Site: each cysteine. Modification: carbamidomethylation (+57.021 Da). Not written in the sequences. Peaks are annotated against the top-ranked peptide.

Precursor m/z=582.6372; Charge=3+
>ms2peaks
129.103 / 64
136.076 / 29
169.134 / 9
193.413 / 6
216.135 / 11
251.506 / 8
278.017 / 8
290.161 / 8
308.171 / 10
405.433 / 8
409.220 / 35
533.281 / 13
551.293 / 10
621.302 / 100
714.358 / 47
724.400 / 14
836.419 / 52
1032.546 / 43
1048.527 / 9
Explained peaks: 409.220 is y3 +YAR | 621.302 is y5 +PD | 836.419 is y7 +SK | 1032.546 is y9 +PV | 308.171 is b3 +AVH | 551.293 is b6 +GSV | 714.358 is b7 +Y | 290.161 is b3-H2O | 533.281 is b6-H2O | 216.135 is internal SK | 136.076 is immonium Y
Best candidate: AVHGSVYPVSKPDYAR (prob. 0.90)
Mods: none; Chemical formula: C79H120N22O23; Mass error: +0.1 ppm; Share of listed intensity explained: 74%; Cleavages seen: 6 of 15; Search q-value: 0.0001; Measured neutral mass: 1744.890 Da

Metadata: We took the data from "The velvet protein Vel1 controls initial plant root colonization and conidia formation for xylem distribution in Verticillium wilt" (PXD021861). The sample derives from Verticillium dahliae JR2. Recorded for this sample: strain: JR2; material: mycelium; medium: potato dextrose medium; time: 72 h growth; extract: GFP-Trap affinity pull-down. Proteins were digested with trypsin. Mass spectrometer used: Q Exactive HF. These are deconvoluted peaks, so an ion of higher charge, the precursor included, can appear at its 1+ m/z.